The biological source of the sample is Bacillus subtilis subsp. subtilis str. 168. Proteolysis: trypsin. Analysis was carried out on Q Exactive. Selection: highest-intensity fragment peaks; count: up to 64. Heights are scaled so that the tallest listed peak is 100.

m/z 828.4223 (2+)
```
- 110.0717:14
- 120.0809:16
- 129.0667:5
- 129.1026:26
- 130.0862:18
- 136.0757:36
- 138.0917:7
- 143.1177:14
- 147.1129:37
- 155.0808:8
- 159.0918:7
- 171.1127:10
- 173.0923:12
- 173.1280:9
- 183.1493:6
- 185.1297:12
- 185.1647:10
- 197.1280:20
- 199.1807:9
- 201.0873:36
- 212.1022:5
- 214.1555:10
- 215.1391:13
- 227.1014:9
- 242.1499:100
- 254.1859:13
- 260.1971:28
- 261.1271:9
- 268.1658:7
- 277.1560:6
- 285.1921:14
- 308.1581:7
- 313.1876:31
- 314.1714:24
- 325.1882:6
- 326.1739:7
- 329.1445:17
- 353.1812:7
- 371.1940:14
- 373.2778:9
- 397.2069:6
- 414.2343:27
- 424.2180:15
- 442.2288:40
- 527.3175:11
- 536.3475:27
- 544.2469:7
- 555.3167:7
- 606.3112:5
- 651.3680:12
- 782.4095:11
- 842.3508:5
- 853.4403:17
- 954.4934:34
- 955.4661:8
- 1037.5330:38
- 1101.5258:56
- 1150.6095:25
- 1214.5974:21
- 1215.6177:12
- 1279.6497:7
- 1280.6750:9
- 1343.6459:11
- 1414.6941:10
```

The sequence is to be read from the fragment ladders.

In neutral form, the 2+ precursor at m/z 828.4223 has a mass of 1654.830 Da.

y series, read from the C-terminus, beginning at water plus a proton (19.018):
y1 147.1129: +128.0951 = K
y2 260.1971: +113.0842 = L/I
y3 373.2778: +113.0807 = L/I
y4 536.3475: +163.0697 = Y
y5 651.3680: +115.0205 = D
y6 782.4095: +131.0415 = M
y7 853.4403: +71.0308 = A
y8 954.4934: +101.0531 = T
y9 1101.5258: +147.0324 = M(+15.99)
y10 1214.5974: +113.0716 = L/I
y11 1343.6459: +129.0485 = E
y12 1414.6941: +71.0482 = A
The whole peptide (MH+) lies 241.14 above the last y ion, matching a mass that would fit L/I + Q

Start at 1.007 (a proton) and follow the b series from the N-terminus:
b(n) 129.0667: +128.0594 = a mass that would fit Q, or A + G
b(n) 242.1499: +113.0832 = L/I
b(n) 313.1876: +71.0377 = A
b(n) 442.2288: +129.0412 = E
b(n) 555.3167: +113.0879 = L/I

From these steps alone: [128.0594]LAELM(ox)TAMDYLLK. L stands for leucine or isoleucine, which have the same mass.

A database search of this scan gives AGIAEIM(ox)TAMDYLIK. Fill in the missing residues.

128.0594 Da is AG, whose residues add up to 128.059.
Peptide mass: 1654.831 Da (calculated).

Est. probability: 99%
Peak labels: 147.1129 y1+, 260.1971 y2+, 373.2778 y3+, 536.3475 y4+, 651.3680 y5+, 782.4095 y6+, 853.4403 y7+, 954.4934 y8+, 1101.5258 y9+, 1214.5974 y10+, 1343.6459 y11+, 1414.6941 y12+, 129.0667 b2+, 242.1499 b3+, 313.1876 b4+, 442.2288 b5+, 555.3167 b6+, 129.1026 y1-H2O+, 130.0862 y1-NH3+, 1037.5330 y9-CH4SO+, 1150.6095 y10-CH4SO+, 1279.6497 y11-CH4SO+, 424.2180 b5-H2O+, 214.1555 a3+, 285.1921 a4+, 414.2343 a5+, 527.3175 a6+, 143.1177 int GI-CO, 155.0808 int TA-H2O, 171.1127 int GI, 173.0923 int TA, 185.1297 int IA, 201.0873 int AE, 261.1271 int IM(ox), 277.1560 int YL, 314.1714 int IAE, 371.1940 int GIAE, 136.0757 immonium Y